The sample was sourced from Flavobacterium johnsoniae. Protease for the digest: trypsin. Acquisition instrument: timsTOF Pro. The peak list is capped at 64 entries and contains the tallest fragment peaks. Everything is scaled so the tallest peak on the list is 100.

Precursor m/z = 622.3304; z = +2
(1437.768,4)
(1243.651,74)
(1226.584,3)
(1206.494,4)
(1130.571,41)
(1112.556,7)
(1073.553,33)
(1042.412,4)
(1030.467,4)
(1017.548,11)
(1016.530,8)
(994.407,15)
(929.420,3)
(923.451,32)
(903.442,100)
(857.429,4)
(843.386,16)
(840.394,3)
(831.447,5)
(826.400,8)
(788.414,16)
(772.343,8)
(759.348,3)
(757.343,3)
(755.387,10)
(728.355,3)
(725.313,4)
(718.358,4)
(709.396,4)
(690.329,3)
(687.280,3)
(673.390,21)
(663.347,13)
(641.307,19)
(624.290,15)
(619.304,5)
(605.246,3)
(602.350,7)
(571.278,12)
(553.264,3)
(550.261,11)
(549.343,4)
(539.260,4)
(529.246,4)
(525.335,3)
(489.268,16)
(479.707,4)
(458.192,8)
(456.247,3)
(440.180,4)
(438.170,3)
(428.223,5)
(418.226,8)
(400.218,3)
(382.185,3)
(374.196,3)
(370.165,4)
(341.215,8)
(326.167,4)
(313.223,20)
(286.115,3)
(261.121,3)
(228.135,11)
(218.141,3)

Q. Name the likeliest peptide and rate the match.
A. IGGLN[Deamidated]DAIAEAAK
Confidence: 99%

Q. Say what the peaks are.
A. [(903.44, "y9"), (1243.65, "parent"), (1130.57, "y12"), (1073.55, "y11"), (673.39, "y7"), (313.22, "a4"), (788.41, "y8"), (489.27, "y5"), (624.29, "b7-H2O"), (571.28, "b6"), (228.14, "b3"), (755.39, "b8"), (418.23, "y4"), (1016.53, "y10"), (341.22, "b4"), (602.35, "y6"), (1112.56, "y12-H2O"), (400.22, "y4-H2O"), (456.25, "b5"), (553.26, "b6-H2O")]

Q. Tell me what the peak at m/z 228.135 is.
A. The peak at m/z 228.135 is assigned to b3, which represents the first 3 residues (IGG), charge 1+.

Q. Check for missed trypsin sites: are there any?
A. No missed cleavages.